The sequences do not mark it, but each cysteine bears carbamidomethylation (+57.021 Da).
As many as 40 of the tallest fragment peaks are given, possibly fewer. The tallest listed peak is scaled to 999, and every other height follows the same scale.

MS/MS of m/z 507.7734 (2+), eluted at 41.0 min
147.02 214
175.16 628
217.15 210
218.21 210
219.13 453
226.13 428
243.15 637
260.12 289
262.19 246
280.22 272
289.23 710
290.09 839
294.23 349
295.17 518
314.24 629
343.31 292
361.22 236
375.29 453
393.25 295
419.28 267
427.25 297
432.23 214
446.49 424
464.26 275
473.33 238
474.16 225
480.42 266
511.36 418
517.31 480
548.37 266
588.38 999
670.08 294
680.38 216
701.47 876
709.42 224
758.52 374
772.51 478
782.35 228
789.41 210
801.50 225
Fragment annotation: {"y6": 588.38, "y7": 701.47, "b2": 243.15, "b3": 314.24, "y1": 175.16, "y5": 517.31, "y8": 772.51, "y3": 375.29, "b2-NH3": 226.13, "y4": 446.49, "b4": 427.25}
Candidate: NQALAAAEAR
How sure: very high
Calculated monoisotopic mass: 1013.5254 Da | Precursor error: +6.7 ppm | Matched intensity: 41% | Bonds covered: 7 of 9 | Residues the ladder does not order: N1-Q2, E8-A9

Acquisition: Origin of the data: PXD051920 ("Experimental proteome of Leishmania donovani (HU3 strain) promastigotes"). Biological source: Leishmania donovani. Sample details: strain: HU3; material: promastigote cells; time: mid-logarithmic growth phase; medium: RPMI with 10% fetal bovine serum and hemin. The peptides result from digestion with trypsin. The spectra were recorded on LTQ Orbitrap Velos. Fragments were measured at unit resolution, so match them within 0.5 m/z.